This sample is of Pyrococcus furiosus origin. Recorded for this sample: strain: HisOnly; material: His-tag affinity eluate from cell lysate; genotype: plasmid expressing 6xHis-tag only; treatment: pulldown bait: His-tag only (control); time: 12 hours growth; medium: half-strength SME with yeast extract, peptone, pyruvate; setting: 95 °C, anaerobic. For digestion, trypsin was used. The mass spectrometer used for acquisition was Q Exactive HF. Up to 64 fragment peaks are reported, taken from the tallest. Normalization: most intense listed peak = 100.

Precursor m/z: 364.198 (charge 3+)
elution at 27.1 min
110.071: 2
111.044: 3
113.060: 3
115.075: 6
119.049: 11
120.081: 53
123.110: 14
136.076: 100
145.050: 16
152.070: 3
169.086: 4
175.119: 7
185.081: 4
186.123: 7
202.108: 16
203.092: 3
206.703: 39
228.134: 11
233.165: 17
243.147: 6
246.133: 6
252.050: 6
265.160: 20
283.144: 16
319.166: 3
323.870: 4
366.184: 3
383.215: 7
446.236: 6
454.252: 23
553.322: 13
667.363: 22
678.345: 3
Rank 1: YFLNVAHAR
P(correct): 0.99
PTMs: none
Bonds covered: 5 of 8
Assigned peaks:
110.071: 2 "immonium H"
111.044: 3 "unknown"
113.060: 3 "unknown"
115.075: 6 "unknown"
119.049: 11 "unknown"
120.081: 53 "immonium F"
123.110: 14 "unknown"
136.076: 100 "immonium Y"
145.050: 16 "unknown"
152.070: 3 "unknown"
169.086: 4 "unknown"
175.119: 7 "y1"
185.081: 4 "unknown"
186.123: 7 "unknown"
202.108: 16 "unknown"
203.092: 3 "unknown"
206.703: 39 "unknown"
228.134: 11 "int(LN)"
233.165: 17 "unknown"
243.147: 6 "unknown"
246.133: 6 "unknown"
252.050: 6 "unknown"
265.160: 20 "unknown"
283.144: 16 "a2"
319.166: 3 "unknown"
323.870: 4 "unknown"
366.184: 3 "y3-NH3"
383.215: 7 "y3"
446.236: 6 "unknown"
454.252: 23 "y4"
553.322: 13 "y5"
667.363: 22 "y6"
678.345: 3 "unknown"